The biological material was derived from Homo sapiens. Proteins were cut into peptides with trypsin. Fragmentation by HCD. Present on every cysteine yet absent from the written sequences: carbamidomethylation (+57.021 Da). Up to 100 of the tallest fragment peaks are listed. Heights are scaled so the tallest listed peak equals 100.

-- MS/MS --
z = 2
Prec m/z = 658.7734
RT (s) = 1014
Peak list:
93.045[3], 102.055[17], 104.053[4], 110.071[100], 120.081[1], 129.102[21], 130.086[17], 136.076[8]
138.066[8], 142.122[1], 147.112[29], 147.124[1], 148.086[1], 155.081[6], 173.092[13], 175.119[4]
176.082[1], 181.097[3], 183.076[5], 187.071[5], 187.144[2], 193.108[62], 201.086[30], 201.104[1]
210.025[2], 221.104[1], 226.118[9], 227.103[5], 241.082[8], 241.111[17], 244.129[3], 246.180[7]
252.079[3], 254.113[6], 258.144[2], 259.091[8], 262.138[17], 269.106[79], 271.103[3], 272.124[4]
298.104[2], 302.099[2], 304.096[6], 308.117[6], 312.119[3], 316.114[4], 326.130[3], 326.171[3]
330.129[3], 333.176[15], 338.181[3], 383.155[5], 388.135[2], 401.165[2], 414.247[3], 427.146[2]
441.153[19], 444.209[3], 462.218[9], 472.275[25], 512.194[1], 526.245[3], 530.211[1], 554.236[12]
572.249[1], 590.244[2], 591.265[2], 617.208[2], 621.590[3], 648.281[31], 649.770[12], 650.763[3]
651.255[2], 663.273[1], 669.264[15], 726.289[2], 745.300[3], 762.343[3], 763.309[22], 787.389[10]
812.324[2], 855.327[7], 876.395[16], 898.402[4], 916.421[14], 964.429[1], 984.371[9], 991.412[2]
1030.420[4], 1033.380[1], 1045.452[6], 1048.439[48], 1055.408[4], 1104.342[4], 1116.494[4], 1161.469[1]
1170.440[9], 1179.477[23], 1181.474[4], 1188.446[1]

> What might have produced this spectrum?
HMGDLN[Deamidated]GEEADK (prob. 99%)

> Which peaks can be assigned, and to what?
102.055 -> imm E, 104.053 -> imm M, 110.071 -> imm H, 129.102 -> y1-18, 130.086 -> y1-17, 147.112 -> y1, 187.071 -> int(GE), 241.082 -> int(EE-18), 241.111 -> a2, 244.129 -> y2-18, 259.091 -> int(EE), 262.138 -> y2, 269.106 -> b2, 298.104 -> int(GEE-18), 302.099 -> int(N[Deamidated]GE), 304.096 -> int(MGD), 308.117 -> b3-18, 312.119 -> int(EEA-18), 316.114 -> int(GEE), 326.130 -> b3, 330.129 -> int(EEA), 333.176 -> y3, 441.153 -> b4, 444.209 -> y4-18, 462.218 -> y4, 526.245 -> a5, 554.236 -> b5, 590.244 -> y11^2, 591.265 -> y5, 648.281 -> y6, 649.770 -> parent-18^2, 651.255 -> b6-18, 669.264 -> b6, 726.289 -> b7, 745.300 -> y7-18, 763.309 -> y7, 855.327 -> b8, 876.395 -> y8, 984.371 -> b9, 991.412 -> y9, 1030.420 -> y10-18, 1048.439 -> y10, 1055.408 -> b10, 1161.469 -> y11-18, 1170.440 -> b11, 1179.477 -> y11
Probably co-isolated: EAAEEEGEPEVK, charge 2, m/z 658.80; its peaks: 201.086 -> b2, 246.180 -> y2, 272.124 -> b3, 401.165 -> b4, 472.275 -> y4, 530.211 -> b5, 916.421 -> y8